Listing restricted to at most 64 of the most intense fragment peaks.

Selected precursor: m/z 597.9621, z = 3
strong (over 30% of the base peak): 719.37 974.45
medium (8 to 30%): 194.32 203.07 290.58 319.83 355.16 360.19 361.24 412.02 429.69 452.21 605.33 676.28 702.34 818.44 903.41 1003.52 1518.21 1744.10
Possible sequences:
- DSTDKEINAVNSENKK 90%
Modifications: none
Intensity explained: 74%
Cleavages seen: 7 of 15
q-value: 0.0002
Protein match: A-factor-processing enzyme (STE23, Q06010)
Measured neutral mass: 1790.864 Da
Peak annotations: y(5) 605.33; y(6) +N 719.37; y(6) 2+ 360.19; y(7) +V 818.44; y(9) +NA 1003.52; b(2) +DS 203.07; b(6) 676.28; b(8) +IN 903.41; b(8) 2+ 452.21; b(9) +A 974.45; y(6)-NH3 702.34

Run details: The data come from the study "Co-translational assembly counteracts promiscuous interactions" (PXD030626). The sample was sourced from Saccharomyces cerevisiae. Experimental condition: material: affinity pull-down eluate. Protease for the digest: trypsin. The mass spectrometer used for acquisition was Orbitrap Fusion Lumos. Fragment m/z values are singly charged equivalents where a charge could be assigned, and as recorded otherwise.